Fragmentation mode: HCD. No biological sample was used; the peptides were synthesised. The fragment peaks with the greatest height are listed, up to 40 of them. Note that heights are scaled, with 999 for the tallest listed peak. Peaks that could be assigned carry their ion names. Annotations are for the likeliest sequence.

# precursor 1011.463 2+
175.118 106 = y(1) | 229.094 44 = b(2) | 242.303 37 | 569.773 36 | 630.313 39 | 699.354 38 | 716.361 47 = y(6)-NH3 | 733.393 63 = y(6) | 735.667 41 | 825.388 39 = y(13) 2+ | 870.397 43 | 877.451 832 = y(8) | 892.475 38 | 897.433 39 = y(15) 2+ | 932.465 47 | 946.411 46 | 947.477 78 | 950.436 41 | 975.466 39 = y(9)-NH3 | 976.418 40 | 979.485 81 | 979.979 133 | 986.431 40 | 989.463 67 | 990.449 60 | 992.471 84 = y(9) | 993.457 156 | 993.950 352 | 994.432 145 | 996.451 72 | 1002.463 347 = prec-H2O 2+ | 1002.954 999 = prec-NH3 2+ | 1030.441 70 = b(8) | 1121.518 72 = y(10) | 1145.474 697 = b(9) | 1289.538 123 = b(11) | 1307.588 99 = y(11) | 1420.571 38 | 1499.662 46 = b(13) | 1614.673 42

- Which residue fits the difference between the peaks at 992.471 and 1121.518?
  The match is glutamate (E): gap 129.047, residue mass 129.043.

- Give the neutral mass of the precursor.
  Result 2020.911 Da; calc: (m/z − 1.00728) × 2.

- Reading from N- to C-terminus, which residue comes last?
  Arginine, written R.

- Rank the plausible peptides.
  {"NNSGWRWEDGSPLNFSR": "confident, 99%"}

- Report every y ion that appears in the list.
  y1, y6, y8, y9, y10, y11, y13 and y15.

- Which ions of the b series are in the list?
  b2, b8, b9, b11 and b13.

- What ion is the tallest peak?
  m/z 1002.954 is labelled prec-NH3 2+, which refers to the whole peptide after loss of ammonia.